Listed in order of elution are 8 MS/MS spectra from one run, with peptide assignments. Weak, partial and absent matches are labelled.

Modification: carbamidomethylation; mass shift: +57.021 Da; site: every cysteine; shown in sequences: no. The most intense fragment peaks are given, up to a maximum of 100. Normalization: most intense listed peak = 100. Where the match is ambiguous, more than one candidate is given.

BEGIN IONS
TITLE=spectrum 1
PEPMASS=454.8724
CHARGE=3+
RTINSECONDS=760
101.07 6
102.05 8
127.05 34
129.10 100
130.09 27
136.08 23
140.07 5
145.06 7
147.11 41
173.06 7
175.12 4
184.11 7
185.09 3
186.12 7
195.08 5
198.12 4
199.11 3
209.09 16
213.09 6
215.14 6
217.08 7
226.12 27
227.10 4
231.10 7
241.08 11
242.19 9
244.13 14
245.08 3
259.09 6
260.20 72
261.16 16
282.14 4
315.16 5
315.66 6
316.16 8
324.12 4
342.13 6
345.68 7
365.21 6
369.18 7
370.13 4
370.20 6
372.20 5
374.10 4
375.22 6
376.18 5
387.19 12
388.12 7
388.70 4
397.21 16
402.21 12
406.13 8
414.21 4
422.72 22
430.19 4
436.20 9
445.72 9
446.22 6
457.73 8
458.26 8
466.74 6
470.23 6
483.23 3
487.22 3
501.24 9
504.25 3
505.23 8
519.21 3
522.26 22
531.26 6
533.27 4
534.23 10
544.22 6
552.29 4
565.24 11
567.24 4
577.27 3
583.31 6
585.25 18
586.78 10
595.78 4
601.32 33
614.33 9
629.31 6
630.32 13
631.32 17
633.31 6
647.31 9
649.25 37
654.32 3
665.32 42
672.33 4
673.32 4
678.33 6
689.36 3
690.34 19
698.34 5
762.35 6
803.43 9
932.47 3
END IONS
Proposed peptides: no peptide assigned
Precursor neutral mass: 1361.595 Da

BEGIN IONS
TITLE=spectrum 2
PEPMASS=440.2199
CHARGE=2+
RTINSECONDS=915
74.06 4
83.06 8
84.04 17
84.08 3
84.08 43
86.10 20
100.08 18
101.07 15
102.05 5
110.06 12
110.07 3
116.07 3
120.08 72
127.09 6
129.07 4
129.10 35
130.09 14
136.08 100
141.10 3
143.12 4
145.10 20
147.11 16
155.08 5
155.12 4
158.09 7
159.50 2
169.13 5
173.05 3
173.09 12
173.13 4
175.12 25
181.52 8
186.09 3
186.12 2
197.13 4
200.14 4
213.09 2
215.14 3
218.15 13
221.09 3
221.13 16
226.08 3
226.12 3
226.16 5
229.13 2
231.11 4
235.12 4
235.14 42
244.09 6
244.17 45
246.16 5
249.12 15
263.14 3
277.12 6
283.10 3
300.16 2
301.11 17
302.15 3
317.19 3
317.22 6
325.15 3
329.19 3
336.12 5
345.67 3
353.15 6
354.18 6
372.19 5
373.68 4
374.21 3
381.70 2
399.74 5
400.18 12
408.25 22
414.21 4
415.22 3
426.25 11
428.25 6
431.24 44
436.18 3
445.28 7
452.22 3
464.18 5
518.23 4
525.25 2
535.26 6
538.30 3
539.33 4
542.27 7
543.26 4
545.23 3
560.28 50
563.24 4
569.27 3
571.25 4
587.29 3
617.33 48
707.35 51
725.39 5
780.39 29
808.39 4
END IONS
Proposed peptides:
1. ATFENAAR, probability 0.99
PTMs: none
Backbone bonds with an ion: 7 of 7
Source protein: GTP-binding protein (KIW84_057058, Q08151)
Precursor neutral mass: 878.425 Da
What each peak is: 175.12 y1 +R; 246.16 y2 +A; 431.24 y4 +NA; 560.28 y5 +E; 707.35 y6 +F; 354.18 y6 2+; 808.39 y7 +T; 173.09 b2 +AT; 563.24 b5 +FEN; 158.09 y1-NH3; 229.13 y2-NH3; 414.21 y4-NH3; 542.27 y5-H2O; 155.08 b2-H2O; 302.15 b3-H2O; 545.23 b5-H2O; 145.10 a2; 74.06 imm T; 84.04 imm E-H2O; 102.05 imm E; 120.08 imm F

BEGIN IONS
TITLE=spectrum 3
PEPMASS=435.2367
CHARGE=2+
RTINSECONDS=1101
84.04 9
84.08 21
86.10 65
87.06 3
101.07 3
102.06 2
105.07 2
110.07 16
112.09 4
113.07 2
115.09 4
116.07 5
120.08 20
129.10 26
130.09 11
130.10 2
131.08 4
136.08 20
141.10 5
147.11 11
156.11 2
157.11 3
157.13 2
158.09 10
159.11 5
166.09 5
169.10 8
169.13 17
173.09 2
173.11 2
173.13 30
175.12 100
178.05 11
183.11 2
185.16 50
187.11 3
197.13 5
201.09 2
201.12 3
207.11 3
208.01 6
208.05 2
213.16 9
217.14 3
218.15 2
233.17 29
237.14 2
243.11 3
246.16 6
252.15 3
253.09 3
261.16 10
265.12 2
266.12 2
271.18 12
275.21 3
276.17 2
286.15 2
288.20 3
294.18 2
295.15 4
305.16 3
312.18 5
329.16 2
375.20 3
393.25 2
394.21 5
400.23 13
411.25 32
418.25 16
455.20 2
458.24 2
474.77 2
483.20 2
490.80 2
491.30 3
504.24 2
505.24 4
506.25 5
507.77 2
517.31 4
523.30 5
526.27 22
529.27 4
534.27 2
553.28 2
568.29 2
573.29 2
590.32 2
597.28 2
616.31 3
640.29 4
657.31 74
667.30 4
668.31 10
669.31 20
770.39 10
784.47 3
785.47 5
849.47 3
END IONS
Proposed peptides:
1. VIMDVHR, probability 0.99
PTMs: none
Backbone bonds with an ion: 6 of 6
Precursor neutral mass: 868.459 Da
What each peak is: 175.12 y1 +R; 312.18 y2 +H; 411.25 y3 +V; 526.27 y4 +D; 657.31 y5 +M; 329.16 y5 2+; 770.39 y6 +I; 213.16 b2 +VI; 157.11 y1-H2O; 158.09 y1-NH3; 295.15 y2-NH3; 640.29 y5-NH3; 185.16 a2; 237.14 int VH; 483.20 int MDVH; 86.10 imm L/I; 110.07 imm H; 112.09 imm R-NH3

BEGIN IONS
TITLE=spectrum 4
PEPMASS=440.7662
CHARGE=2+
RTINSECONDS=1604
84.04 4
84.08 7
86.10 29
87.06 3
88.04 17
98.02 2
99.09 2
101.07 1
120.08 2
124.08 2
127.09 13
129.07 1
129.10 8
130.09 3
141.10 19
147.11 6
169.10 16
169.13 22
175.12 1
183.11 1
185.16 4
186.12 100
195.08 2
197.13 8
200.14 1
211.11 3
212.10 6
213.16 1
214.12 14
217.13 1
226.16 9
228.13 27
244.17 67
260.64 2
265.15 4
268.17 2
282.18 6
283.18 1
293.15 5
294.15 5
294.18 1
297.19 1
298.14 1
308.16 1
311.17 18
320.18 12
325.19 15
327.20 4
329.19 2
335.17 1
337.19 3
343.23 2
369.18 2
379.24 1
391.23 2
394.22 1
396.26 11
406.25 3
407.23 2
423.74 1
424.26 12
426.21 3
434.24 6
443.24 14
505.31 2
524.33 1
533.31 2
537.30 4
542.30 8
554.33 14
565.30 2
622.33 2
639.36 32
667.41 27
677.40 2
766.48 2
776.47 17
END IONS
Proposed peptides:
1. NVINPVPK, probability 0.99
PTMs: none
Backbone bonds with an ion: 6 of 7
Source protein: RCK N-terminal domain-containing protein (KIW84_063574, A0A9D4W978)
Precursor neutral mass: 879.518 Da
What each peak is: 147.11 y1 +K; 244.17 y2 +P; 343.23 y3 +V; 554.33 y5 +NP; 667.41 y6 +I; 766.48 y7 +V; 214.12 b2 +NV; 327.20 b3 +I; 129.10 y1-H2O; 130.09 y1-NH3; 226.16 y2-H2O; 537.30 y5-NH3; 87.06 a1; 186.12 a2; 169.13 int PV-CO; 185.16 int VI-CO; 197.13 int PV; 200.14 int IN-CO; 212.10 int NP; 213.16 int VI; 228.13 int IN; 294.18 int PVP; 311.17 int NPV; 325.19 int INP; 424.26 int VINP; 84.08 imm K-NH3; 86.10 imm L/I

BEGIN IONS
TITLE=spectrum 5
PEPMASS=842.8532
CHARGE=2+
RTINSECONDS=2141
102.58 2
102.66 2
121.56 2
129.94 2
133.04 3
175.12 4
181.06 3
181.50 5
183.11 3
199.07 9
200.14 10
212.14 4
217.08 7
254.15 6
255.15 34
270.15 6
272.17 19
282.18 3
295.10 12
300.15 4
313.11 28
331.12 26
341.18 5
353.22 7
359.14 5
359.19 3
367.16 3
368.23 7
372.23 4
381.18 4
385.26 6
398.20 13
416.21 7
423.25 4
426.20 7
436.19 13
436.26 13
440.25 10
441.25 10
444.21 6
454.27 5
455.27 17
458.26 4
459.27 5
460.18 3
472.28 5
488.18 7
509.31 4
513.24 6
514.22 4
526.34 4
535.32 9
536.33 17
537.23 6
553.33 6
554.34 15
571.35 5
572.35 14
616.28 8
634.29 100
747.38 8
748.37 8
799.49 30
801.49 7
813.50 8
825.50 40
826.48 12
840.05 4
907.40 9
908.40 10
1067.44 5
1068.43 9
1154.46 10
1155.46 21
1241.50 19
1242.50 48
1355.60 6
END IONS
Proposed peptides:
1. ESNISSCCIPTCEK, probability 0.99
PTMs: only the fixed ones
Backbone bonds with an ion: 10 of 13
Source protein: Cadmium/zinc-transporting ATPase hma1 (KIW84_042571, A0A9D4XBI5)
Precursor neutral mass: 1683.692 Da
What each peak is: 436.19 y3 +CEK; 537.23 y4 +T; 634.29 y5 +P; 747.38 y6 +I; 907.40 y7 +C; 1067.44 y8 +C; 1154.46 y9 +S; 1241.50 y10 +S; 217.08 b2 +ES; 331.12 b3 +N; 444.21 b4 +I; 616.28 y5-H2O; 199.07 b2-H2O; 313.11 b3-H2O; 426.20 b4-H2O; 513.24 b5-H2O; 514.22 b5-NH3; 416.21 a4; 359.14 int PTC; 488.18 int PTCE; 133.04 imm C(cam); 908.40 y7 13C

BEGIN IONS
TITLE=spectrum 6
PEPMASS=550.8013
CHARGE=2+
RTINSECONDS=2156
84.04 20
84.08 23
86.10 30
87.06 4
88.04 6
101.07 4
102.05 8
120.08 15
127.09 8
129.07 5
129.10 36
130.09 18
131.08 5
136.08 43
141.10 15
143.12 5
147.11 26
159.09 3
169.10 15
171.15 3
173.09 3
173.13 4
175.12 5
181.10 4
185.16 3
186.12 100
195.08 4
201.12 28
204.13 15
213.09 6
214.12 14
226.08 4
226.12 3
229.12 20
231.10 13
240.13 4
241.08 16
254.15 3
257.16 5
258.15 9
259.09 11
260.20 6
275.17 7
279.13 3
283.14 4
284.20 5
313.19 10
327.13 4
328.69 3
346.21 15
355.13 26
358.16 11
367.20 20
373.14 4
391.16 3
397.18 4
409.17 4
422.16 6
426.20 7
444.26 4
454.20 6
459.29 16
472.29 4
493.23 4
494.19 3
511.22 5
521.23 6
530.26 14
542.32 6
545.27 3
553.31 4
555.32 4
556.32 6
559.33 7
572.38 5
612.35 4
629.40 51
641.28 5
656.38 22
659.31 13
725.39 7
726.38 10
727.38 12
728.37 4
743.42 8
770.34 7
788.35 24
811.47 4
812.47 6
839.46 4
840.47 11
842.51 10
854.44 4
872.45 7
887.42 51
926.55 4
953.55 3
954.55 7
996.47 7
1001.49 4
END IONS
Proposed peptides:
1. EENVGILAQK, probability 0.99
PTMs: none
Backbone bonds with an ion: 8 of 9
Source protein: EF-hand domain-containing protein (KIW84_065015, A0A9D4WFK9)
Precursor neutral mass: 1099.588 Da
What each peak is: 147.11 y1 +K; 275.17 y2 +Q; 346.21 y3 +A; 459.29 y4 +L; 572.38 y5 +I; 629.40 y6 +G; 842.51 y8 +NV; 259.09 b2 +EE; 373.14 b3 +N; 129.10 y1-H2O; 130.09 y1-NH3; 257.16 y2-H2O; 258.15 y2-NH3; 953.55 y9-H2O; 241.08 b2-H2O; 355.13 b3-H2O; 454.20 b4-H2O; 511.22 b5-H2O; 102.05 a1; 231.10 a2; 284.20 int GIL; 84.04 imm E-H2O; 84.08 imm K-NH3; 86.10 imm L/I; 87.06 imm N; 101.07 imm Q
Apparently also in the isolation window: NVVEEYYGK, 2+, precursor 550.77. Ions: 204.13 y2; 214.12 b2; 313.19 b3; 367.20 y3; 530.26 y4; 659.31 y5; 788.35 y6; 887.42 y7

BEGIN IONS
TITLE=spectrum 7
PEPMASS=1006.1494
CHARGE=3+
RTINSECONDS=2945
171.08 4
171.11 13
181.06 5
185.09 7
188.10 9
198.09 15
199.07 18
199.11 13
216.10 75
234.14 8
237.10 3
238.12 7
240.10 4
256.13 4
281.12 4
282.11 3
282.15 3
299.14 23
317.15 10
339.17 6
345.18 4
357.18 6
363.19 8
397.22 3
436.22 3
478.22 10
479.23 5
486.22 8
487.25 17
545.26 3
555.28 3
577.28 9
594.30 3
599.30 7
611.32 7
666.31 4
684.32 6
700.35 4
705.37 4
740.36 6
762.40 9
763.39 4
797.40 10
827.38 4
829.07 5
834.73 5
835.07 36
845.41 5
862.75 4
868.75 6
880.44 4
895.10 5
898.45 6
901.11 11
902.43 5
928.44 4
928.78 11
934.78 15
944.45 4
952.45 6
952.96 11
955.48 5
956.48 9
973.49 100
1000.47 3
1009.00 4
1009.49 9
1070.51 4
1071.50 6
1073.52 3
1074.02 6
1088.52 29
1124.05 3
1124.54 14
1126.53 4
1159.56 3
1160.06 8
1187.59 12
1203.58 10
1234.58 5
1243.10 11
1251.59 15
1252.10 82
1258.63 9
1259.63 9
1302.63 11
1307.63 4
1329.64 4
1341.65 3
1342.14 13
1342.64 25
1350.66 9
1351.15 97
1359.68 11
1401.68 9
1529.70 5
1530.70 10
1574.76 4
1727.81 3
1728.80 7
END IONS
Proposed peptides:
1. NTTPTPSATEITNNSQTAVDPNGKVDESK, probability 0.99
PTMs: none
Backbone bonds with an ion: 21 of 28
Precursor neutral mass: 3015.426 Da
What each peak is: 234.14 y2 +SK; 363.19 y3 +E; 478.22 y4 +D; 577.28 y5 +V; 705.37 y6 +K; 762.40 y7 +G; 973.49 y9 +PN; 487.25 y9 2+; 1088.52 y10 +D; 1187.59 y11 +V; 594.30 y11 2+; 1258.63 y12 +A; 1359.68 y13 +T; 1574.76 y15 +SQ; 952.45 y18 2+ +TNN; 1009.00 y19 2+ +I; 1073.52 y20 2+ +E; 1124.05 y21 2+ +T; 1159.56 y22 2+ +A; 1251.59 y24 2+ +PS; 1350.66 y26 2+ +PT; 216.10 b2 +NT; 317.15 b3 +T; 1529.70 b15; 345.18 y3-H2O; 955.48 y9-H2O; 956.48 y9-NH3; 1070.51 y10-H2O; 1071.50 y10-NH3; 1342.64 y13-NH3; 1243.10 y24-NH3 2+; 1342.14 y26-NH3 2+; 198.09 b2-H2O; 199.07 b2-NH3; 299.14 b3-H2O; 188.10 a2; 171.11 int AV; 185.09 int PS; 199.11 int TP; 238.12 int PSA-H2O; 256.13 int PSA; 357.18 int TPSA; 397.22 int PNGK; 486.22 int PSATE; 555.28 int PTPSAT; 599.30 int PSATEI; 611.32 int PNGKVD; 952.96 y18 2+ 13C; 1009.49 y19 2+ 13C; 1074.02 y20 2+ 13C; 1160.06 y22 2+ 13C; 1259.63 y12 13C

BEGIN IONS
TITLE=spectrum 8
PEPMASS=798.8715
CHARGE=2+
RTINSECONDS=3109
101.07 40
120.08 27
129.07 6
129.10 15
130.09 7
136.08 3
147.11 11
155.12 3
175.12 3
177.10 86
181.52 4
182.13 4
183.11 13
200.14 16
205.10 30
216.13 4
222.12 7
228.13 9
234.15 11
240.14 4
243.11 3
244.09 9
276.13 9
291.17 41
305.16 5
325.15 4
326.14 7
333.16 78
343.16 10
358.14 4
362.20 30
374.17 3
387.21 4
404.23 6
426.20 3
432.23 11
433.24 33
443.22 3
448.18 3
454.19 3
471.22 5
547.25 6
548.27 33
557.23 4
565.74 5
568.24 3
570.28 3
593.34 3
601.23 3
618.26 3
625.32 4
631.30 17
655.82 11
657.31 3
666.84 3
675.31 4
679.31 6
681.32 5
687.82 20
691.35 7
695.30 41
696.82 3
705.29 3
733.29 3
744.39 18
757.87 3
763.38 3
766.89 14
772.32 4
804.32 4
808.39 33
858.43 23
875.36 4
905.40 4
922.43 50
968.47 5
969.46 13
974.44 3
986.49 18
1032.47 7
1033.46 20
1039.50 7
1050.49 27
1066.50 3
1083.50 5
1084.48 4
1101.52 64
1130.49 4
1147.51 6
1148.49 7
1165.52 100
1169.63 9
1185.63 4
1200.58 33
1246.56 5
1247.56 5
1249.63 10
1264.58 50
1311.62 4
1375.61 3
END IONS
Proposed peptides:
1. GFQVDQNLM[Oxidation]DAAGSK, probability 0.99
PTMs: oxidation on M9
Backbone bonds with an ion: 13 of 14
Source protein: Ornithine carbamoyltransferase, chloroplastic (ARGF, Q43814)
Precursor neutral mass: 1595.728 Da
What each peak is: 147.11 y1 +K; 234.15 y2 +S; 291.17 y3 +G; 362.20 y4 +A; 433.24 y5 +A; 548.27 y6 +D; 695.30 y7 +M[Oxidation]; 808.39 y8 +L; 922.43 y9 +N; 1050.49 y10 +Q; 1165.52 y11 +D; 1264.58 y12 +V; 696.82 y13 2+ +Q; 205.10 b2 +GF; 333.16 b3 +Q; 432.23 b4 +V; 547.25 b5 +D; 675.31 b6 +Q; 129.10 y1-H2O; 130.09 y1-NH3; 216.13 y2-H2O; 631.30 y7-CH4SO; 744.39 y8-CH4SO; 858.43 y9-CH4SO; 905.40 y9-NH3; 986.49 y10-CH4SO; 1033.46 y10-NH3; 1101.52 y11-CH4SO; 1147.51 y11-H2O; 1148.49 y11-NH3; 1200.58 y12-CH4SO; 1247.56 y12-NH3; 1375.61 y13-NH3; 687.82 y13-H2O 2+; 657.31 b6-H2O; 772.32 b7-NH3; 177.10 a2; 305.16 a3; 404.23 a4; 129.07 int AG; 200.14 int QV-CO; 228.13 int QV; 243.11 int QN; 244.09 int DQ; 276.13 int FQ; 343.16 int QVD; 358.14 int DQN; 471.22 int QVDQ; 101.07 imm Q; 120.08 imm F

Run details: The biological material was derived from Lathyrus oleraceus. Sample details: material: chloroplast membrane fraction; extract: sucrose gradient membrane fraction, in-gel tryptic digest. The enzyme used for digestion was trypsin. Run on Orbitrap Eclipse.